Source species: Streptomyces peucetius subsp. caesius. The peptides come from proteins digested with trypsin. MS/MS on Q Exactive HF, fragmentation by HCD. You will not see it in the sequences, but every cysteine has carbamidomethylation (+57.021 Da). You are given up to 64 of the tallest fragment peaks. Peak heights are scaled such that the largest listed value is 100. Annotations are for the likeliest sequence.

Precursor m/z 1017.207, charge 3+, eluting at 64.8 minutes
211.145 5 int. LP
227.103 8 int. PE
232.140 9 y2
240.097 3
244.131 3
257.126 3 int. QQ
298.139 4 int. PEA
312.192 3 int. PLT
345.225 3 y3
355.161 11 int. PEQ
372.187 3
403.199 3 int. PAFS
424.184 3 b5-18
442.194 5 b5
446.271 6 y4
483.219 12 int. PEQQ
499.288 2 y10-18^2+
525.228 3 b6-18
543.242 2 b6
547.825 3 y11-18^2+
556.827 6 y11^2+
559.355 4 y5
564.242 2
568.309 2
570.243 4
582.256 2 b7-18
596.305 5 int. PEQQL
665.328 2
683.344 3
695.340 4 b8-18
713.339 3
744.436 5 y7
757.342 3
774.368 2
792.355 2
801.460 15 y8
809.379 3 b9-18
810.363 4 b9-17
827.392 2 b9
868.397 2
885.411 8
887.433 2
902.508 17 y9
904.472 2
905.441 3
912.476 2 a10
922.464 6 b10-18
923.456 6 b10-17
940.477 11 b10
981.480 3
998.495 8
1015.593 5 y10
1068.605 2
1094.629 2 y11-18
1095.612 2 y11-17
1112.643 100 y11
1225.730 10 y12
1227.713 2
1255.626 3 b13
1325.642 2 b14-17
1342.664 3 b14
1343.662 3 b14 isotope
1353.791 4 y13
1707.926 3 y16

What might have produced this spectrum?
SGPEATGLNLPAFSPEQQLPLTGGQITIGR (prob. 99%)